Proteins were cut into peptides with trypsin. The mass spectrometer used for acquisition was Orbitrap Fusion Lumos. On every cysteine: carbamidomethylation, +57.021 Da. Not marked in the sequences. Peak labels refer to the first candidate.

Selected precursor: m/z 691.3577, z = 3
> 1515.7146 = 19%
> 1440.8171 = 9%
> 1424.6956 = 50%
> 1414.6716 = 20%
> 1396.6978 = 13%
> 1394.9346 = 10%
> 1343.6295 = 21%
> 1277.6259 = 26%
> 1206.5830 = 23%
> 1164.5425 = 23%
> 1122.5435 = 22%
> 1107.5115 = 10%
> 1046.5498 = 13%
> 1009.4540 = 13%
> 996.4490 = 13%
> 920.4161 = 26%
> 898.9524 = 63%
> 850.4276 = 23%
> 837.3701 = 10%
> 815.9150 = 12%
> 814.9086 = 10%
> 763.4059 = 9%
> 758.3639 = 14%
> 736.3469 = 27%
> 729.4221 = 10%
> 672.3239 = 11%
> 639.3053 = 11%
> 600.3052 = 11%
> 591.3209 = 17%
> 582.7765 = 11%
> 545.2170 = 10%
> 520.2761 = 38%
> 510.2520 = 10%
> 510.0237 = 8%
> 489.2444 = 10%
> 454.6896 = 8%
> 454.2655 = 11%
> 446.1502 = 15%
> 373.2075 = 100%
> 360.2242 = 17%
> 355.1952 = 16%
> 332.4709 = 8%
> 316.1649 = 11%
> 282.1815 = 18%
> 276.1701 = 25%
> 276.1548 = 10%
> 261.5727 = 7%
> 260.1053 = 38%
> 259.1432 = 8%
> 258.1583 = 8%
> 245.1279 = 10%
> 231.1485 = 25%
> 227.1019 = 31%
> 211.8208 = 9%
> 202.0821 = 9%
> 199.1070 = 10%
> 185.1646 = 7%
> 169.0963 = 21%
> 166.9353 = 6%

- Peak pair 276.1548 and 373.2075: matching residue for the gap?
  They sit 97.0527 apart, and that matches proline (P) (residue mass 97.0528).

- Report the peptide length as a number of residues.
  It has 18 residues.

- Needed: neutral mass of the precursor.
  The neutral mass is 2071.051 Da, from (m/z − 1.00728) × 3.

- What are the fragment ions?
  * 276.15 = y2 +EK
* 373.21 = y3 +P
* 520.28 = y4 +F
* 1046.55 = y9
* 1206.58 = y10 +C
* 1343.63 = y11 +H
* 672.32 = y11++
* 1414.67 = y12 +A
* 1515.71 = y13 +T
* 758.36 = y13++
* 814.91 = y14++ +I
* 276.17 = b2 +KF
* 729.42 = b7
* 850.43 = b15++
* 898.95 = b16++ +P
* 355.20 = y3-H2O
* 258.16 = b2-H2O
* 259.14 = b2-NH3
* 1122.54 = b10-H2O
* 169.10 = int. PA
* 199.11 = int. PE-CO
* 227.10 = int. PE
* 245.13 = int. FP
* 282.18 = int. PAI
* 316.16 = int. FPA
* 454.27 = int. PAITA
* 591.32 = int. PAITAH

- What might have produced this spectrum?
  KFPAITAHCNELGLFPEK
Confidence: 99%

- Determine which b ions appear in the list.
  b2, b7, b15 and b16.